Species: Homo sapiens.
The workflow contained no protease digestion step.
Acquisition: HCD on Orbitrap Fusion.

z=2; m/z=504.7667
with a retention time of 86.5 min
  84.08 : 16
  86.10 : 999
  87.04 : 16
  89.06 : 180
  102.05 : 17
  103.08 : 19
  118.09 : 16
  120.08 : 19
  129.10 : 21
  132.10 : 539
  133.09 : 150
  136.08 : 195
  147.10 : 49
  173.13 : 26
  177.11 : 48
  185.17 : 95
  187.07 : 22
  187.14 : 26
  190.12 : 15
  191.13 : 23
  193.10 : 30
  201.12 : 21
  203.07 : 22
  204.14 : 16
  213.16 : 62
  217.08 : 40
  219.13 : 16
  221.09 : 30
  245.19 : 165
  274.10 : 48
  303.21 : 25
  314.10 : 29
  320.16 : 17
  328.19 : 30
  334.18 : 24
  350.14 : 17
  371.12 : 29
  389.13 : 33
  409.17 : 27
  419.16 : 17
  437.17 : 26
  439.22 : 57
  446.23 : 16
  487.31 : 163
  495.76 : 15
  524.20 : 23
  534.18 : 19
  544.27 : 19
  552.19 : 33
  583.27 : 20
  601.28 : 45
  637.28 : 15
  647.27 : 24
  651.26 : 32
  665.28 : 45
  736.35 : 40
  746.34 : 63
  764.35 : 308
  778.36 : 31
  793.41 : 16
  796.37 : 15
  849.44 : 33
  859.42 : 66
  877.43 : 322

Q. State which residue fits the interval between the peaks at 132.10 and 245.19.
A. Observed difference: 113.09. Matching residue: leucine or isoleucine (L/I). Residue mass: 113.08.

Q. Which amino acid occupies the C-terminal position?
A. That is leucine or isoleucine (L/I).

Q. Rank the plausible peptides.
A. VLDSEGYLL, probability 0.99

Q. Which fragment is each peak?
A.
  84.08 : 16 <?>
  86.10 : 999 <Imm-L/I>
  87.04 : 16 <?>
  89.06 : 180 <?>
  102.05 : 17 <Imm-E>
  103.08 : 19 <?>
  118.09 : 16 <?>
  120.08 : 19 <?>
  129.10 : 21 <?>
  132.10 : 539 <y1+>
  133.09 : 150 <?>
  136.08 : 195 <Imm-Y>
  147.10 : 49 <?>
  173.13 : 26 <?>
  177.11 : 48 <?>
  185.17 : 95 <a2+>
  187.07 : 22 <internal EG>
  187.14 : 26 <?>
  190.12 : 15 <?>
  191.13 : 23 <?>
  193.10 : 30 <internal GY-CO>
  201.12 : 21 <?>
  203.07 : 22 <internal DS>
  204.14 : 16 <?>
  213.16 : 62 <b2+>
  217.08 : 40 <internal SE>
  219.13 : 16 <?>
  221.09 : 30 <internal GY>
  245.19 : 165 <y2+>
  274.10 : 48 <internal SEG>
  303.21 : 25 <?>
  314.10 : 29 <?>
  320.16 : 17 <?>
  328.19 : 30 <b3+>
  334.18 : 24 <internal GYL>
  350.14 : 17 <internal EGY>
  371.12 : 29 <?>
  389.13 : 33 <internal DSEG>
  409.17 : 27 <?>
  419.16 : 17 <?>
  437.17 : 26 <internal SEGY>
  439.22 : 57 <?>
  446.23 : 16 <?>
  487.31 : 163 <?>
  495.76 : 15 <parent-H2O++>
  524.20 : 23 <?>
  534.18 : 19 <?>
  544.27 : 19 <b5+>
  552.19 : 33 <?>
  583.27 : 20 <b6-H2O+>
  601.28 : 45 <b6+>
  637.28 : 15 <?>
  647.27 : 24 <?>
  651.26 : 32 <?>
  665.28 : 45 <?>
  736.35 : 40 <a7+>
  746.34 : 63 <b7-H2O+>
  764.35 : 308 <b7+>
  778.36 : 31 <y7-H2O+>
  793.41 : 16 <?>
  796.37 : 15 <y7+>
  849.44 : 33 <a8+>
  859.42 : 66 <b8-H2O+>
  877.43 : 322 <b8+>